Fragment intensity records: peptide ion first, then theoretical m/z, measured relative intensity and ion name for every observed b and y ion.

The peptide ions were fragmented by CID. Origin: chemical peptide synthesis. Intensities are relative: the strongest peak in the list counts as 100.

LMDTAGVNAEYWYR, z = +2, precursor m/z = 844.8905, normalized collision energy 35
338.182 9 y(2)
360.159 5 b(3)
461.206 5 b(4)
524.262 24 y(3)
532.244 11 b(5)
579.272 1 y(9)++
589.265 5 b(6)
614.791 2 y(10)++
665.315 4 y(11)++
687.325 31 y(4)
688.333 34 b(7)
722.828 5 y(12)++
788.348 2 y(13)++
802.376 7 b(8)
816.367 24 y(5)
873.413 7 b(9)
887.405 26 y(6)
1001.448 100 y(7)
1002.456 47 b(10)
1100.516 19 y(8)
1157.537 74 y(9)
1165.519 7 b(11)
1228.575 20 y(10)
1329.622 7 y(11)
1351.599 6 b(12)
1444.649 11 y(12)
1514.662 6 b(13)

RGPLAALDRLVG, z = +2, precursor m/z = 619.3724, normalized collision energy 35
214.130 2 b(2)
288.192 2 y(3)
340.216 1 b(7)++
372.224 1 y(7)++
397.730 3 b(8)++
407.743 2 y(8)++
424.267 6 b(4)
444.293 91 y(4)
464.285 2 y(9)++
475.780 60 b(9)++
495.304 12 b(5)
512.811 5 y(10)++
532.322 34 b(10)++
541.322 7 y(11)++
559.320 16 y(5)
566.341 19 b(6)
581.856 80 b(11)++
672.404 4 y(6)
679.425 20 b(7)
743.441 10 y(7)
794.452 100 b(8)
814.478 11 y(8)
927.562 2 y(9)
950.553 2 b(9)
1024.615 19 y(10)
1063.637 3 b(10)
1081.636 29 y(11)

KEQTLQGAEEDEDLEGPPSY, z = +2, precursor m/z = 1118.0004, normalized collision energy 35
366.166 7 y(3)
386.203 1 b(3)
463.219 60 y(4)
487.251 2 b(4)
520.240 45 y(5)
600.335 11 b(5)
649.283 11 y(6)
728.394 18 b(6)
762.367 10 y(7)
785.415 4 b(7)
856.452 23 b(8)
858.384 2 b(15)++
877.394 5 y(8)
886.895 2 b(16)++
935.421 5 b(17)++
983.947 2 b(18)++
985.495 23 b(9)
1006.436 7 y(9)
1027.464 17 b(19)++
1229.564 14 b(11)
1250.506 13 y(11)
1358.607 13 b(12)
1379.548 16 y(12)
1450.586 4 y(13)
1473.634 18 b(13)
1507.607 25 y(14)
1586.718 35 b(14)
1635.666 14 y(15)
1715.761 100 b(15)
1748.750 4 y(16)
1772.782 67 b(16)
1849.797 2 y(17)
1869.835 3 b(17)
1977.856 1 y(18)

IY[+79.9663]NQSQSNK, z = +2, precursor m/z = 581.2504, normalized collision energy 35
261.156 4 y(2)
348.188 23 y(3)
357.121 71 b(2)
471.164 17 b(3)
476.246 32 y(4)
524.708 3 y(8)++
563.278 96 y(5)
599.223 19 b(4)
686.255 14 b(5)
691.337 3 y(6)
805.380 100 y(7)
814.313 8 b(6)
901.345 6 b(7)
1015.388 11 b(8)
1048.410 15 y(8)

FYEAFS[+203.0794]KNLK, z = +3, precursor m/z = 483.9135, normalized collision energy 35
311.139 19 b(2)
374.240 1 y(3)
440.182 4 b(3)
470.261 3 y(6)++
505.779 12 y(7)++
511.219 2 b(4)
570.301 100 y(8)++
651.832 23 y(9)++
652.314 20 b(9)++

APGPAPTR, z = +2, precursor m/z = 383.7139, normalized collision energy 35
169.097 15 b(2)
175.119 2 y(1)
222.632 2 y(4)++
226.119 17 b(3)
271.158 9 y(5)++
299.669 62 y(6)++
323.171 2 b(4)
348.195 100 y(7)++
373.219 22 y(3)
394.208 3 b(5)
444.257 13 y(4)
541.309 17 y(5)
598.331 52 y(6)
695.383 2 y(7)